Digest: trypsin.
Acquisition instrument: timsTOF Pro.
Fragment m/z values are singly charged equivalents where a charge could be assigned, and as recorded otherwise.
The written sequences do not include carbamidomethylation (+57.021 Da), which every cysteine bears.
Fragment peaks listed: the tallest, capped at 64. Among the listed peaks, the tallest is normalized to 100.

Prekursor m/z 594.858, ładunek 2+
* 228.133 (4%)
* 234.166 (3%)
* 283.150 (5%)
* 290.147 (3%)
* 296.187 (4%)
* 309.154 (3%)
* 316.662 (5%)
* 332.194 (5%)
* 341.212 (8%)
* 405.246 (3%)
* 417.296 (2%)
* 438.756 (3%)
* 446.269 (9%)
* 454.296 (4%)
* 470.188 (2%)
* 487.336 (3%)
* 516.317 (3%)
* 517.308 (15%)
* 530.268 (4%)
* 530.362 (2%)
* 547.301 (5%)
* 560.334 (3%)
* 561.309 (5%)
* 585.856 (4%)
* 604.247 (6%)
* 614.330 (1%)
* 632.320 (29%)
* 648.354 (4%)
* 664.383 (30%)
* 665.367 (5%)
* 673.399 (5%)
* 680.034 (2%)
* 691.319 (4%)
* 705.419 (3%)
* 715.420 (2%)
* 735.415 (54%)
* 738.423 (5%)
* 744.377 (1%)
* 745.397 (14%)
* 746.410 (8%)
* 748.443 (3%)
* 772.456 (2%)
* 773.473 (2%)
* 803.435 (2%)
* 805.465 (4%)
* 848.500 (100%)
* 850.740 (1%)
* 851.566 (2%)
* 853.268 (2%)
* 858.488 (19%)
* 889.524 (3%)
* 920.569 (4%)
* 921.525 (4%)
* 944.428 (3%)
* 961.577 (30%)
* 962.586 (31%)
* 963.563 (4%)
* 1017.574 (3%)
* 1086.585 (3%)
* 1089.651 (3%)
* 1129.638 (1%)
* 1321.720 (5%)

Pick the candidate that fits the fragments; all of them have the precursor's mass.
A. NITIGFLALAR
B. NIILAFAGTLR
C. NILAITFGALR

NIILAFAGTLR, option B.

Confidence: 99%
Explained peaks:
228.133,b2
290.147,int AFA
332.194,int LAF
341.212,b3
446.269,y4
454.296,b4
517.308,y5
585.856,precursor-H2O 2+
664.383,y6
735.415,y7
848.500,y8
961.577,y9
962.586,y9 M+1